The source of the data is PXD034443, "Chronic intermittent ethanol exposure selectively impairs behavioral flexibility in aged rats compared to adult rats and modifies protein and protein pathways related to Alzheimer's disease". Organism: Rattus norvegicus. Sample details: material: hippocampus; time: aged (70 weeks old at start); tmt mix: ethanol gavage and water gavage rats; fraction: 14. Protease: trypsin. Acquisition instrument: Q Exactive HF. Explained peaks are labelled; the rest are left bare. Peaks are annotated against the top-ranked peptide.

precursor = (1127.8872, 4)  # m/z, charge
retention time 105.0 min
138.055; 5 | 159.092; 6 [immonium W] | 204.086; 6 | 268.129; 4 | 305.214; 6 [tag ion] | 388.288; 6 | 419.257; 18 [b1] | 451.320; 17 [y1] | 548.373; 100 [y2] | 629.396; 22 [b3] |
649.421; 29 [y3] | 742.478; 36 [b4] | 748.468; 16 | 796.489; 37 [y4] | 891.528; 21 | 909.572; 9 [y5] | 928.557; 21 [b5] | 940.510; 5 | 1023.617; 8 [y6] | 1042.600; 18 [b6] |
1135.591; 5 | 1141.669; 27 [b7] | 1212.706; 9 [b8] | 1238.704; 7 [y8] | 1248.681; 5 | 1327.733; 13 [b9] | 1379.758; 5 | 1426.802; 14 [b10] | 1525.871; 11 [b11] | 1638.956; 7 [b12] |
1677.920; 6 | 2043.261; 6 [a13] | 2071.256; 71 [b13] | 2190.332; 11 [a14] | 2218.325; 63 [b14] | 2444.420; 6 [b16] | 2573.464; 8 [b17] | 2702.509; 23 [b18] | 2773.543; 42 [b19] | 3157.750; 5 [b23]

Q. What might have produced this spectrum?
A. (tmtpro)-NPILWNVADVVIK(tmtpro)FPEEEAPSTVLSQNLFTPK(tmtpro)
Posterior probability: 99%

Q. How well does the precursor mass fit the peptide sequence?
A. Calculation gives m/z 1127.8870, hence an error of +0.2 ppm.

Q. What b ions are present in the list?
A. b1, b3, b4, b5, b6, b7, b8, b9, b10, b11, b12, b13, b14, b16, b17, b18, b19 and b23.

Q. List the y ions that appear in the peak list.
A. y1, y2, y3, y4, y5, y6 and y8.